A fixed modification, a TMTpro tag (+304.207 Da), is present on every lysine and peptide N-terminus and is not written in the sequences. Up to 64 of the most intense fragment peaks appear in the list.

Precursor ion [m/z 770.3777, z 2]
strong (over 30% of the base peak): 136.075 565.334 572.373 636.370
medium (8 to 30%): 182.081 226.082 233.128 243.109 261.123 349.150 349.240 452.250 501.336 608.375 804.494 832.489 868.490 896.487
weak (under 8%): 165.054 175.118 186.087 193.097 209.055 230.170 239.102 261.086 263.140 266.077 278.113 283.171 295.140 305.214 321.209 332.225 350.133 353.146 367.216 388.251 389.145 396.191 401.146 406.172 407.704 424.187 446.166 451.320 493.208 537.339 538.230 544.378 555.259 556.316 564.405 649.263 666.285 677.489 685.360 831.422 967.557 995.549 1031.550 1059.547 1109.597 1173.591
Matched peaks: 182.081: y1 +Y | 239.102: y2 +G | 452.250: b1 +M[+15.9949] | 565.334: b2 +L | 636.370: b3 +A | 896.487: b5 +PY | 1059.547: b6 +Y | 1173.591: b7 +N | 349.150: y3-H2O | 350.133: y3-NH3 | 501.336: b2-CH4SO | 572.373: b3-CH4SO | 832.489: b5-CH4SO | 995.549: b6-CH4SO | 1109.597: b7-CH4SO | 537.339: a2 | 608.375: a3 | 868.490: a5 | 1031.550: a6 | 186.087: int QG | 233.128: int PY-CO | 243.109: int NQ | 261.123: int PY | 278.113: int YN | 406.172: int YNQ | 424.187: int PYY | 538.230: int PYYN | 666.285: int PYYNQ | 136.075: imm(Y) | 305.214: cleaved tag
Leading candidate: M[+15.9949]LAPYYNQGY (0.99)
Molecular formula: C65[13C]7H103N13[15N]2O20S; Theoretical neutral mass: 1538.7400 Da; Error: +0.5 ppm; Share of listed intensity explained: 76%; Protein: Peroxisomal bifunctional enzyme (Ehhadh, Q9DBM2); Measured neutral mass: 1538.741 Da; Residues the ladder does not order: P4-Y5

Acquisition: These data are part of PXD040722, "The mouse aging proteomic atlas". The sample was taken from Mus musculus. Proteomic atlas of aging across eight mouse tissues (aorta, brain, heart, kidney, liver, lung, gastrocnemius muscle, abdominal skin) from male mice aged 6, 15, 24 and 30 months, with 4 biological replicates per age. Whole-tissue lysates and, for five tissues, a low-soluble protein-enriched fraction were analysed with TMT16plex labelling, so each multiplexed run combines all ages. Sample conditions: strain: C57BL/6J; genotype: wild type; mixed in run: ages 6, 15, 24 and 30 months. Proteolysis was carried out with trypsin. Spectra were acquired on Orbitrap Fusion Lumos.